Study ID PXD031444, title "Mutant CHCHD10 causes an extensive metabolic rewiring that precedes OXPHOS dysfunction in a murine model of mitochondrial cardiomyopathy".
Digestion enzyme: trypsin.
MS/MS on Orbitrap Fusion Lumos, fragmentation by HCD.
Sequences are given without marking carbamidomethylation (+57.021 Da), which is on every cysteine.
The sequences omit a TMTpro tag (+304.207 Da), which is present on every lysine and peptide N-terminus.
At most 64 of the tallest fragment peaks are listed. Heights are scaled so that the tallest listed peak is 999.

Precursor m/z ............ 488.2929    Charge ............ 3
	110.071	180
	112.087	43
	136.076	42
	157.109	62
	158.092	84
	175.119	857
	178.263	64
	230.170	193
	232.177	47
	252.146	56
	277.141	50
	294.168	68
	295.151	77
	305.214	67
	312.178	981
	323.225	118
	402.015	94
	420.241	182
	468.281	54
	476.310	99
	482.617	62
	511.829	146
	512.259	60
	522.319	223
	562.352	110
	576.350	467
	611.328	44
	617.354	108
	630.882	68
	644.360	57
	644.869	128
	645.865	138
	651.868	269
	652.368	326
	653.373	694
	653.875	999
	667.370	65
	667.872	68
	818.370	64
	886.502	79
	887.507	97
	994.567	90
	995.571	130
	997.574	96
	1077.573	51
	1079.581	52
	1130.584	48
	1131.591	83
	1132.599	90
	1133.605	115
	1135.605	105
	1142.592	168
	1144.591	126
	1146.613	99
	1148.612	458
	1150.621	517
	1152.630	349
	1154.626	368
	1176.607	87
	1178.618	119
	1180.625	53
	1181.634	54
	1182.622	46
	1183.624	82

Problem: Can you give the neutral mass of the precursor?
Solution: The expression (m/z − 1.00728) × 3 evaluates to 1461.857 Da.

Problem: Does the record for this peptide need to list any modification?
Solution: No reportable modification.

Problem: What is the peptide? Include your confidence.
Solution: DKVAEHR, confident

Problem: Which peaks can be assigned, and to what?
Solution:
y2: 312.18
y1: 175.12
b5^2: 576.35
y6^2: 522.32
b1: 420.24
imm(H): 110.07
b4^2: 511.83
b3^2: 476.31
y1-NH3: 158.09
y2-NH3: 295.15
y2-H2O: 294.17
intact tag: 305.21
parent-NH3^3: 482.62
y1-H2O: 157.11
y4: 512.26
y5: 611.33
imm(R-NH3): 112.09

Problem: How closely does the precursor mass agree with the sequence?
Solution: From the calculated m/z, 488.2922, an error of +1.3 ppm follows.

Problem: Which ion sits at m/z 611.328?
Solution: m/z 611.328 is labelled y5, which refers to the last 5 residues (VAEHR), charge 1+.